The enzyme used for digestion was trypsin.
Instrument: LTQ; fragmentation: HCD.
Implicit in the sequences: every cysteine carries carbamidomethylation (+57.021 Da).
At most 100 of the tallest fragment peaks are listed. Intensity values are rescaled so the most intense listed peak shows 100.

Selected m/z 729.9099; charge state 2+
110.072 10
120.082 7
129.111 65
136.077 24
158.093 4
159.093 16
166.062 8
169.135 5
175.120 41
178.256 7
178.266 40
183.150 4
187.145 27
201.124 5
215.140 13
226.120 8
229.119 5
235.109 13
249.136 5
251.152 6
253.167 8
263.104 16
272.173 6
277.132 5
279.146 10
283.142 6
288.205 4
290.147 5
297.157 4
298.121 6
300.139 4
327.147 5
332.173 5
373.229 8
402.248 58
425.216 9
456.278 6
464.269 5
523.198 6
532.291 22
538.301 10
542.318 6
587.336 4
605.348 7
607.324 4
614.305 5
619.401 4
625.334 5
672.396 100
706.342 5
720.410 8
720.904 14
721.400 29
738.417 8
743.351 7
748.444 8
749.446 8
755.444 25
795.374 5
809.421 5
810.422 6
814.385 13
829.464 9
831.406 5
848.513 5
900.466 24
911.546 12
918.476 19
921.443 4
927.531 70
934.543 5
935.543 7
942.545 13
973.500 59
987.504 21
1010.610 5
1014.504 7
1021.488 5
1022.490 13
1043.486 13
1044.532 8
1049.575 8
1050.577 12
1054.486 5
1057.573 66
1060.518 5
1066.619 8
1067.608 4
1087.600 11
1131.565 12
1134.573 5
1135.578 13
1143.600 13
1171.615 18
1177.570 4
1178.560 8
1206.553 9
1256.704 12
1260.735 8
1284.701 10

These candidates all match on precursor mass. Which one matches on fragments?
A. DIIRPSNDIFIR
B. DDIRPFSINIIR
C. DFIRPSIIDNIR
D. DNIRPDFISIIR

Candidate C.

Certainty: secure
Fragment assignments: 120.082 is immonium F, 158.093 is y1-NH3, 175.120 is y1, 235.109 is a2, 263.104 is b2, 288.205 is y2, 402.248 is y3, 464.269 is y8²⁺, 532.291 is b4, 542.318 is y9²⁺, 672.396 is y11²⁺, 720.904 is parent-H2O²⁺, 721.400 is parent-NH3²⁺, 829.464 is b7, 927.531 is y8, 942.545 is b8, 1057.573 is b9, 1171.615 is b10, 1256.704 is a11, 1284.701 is b11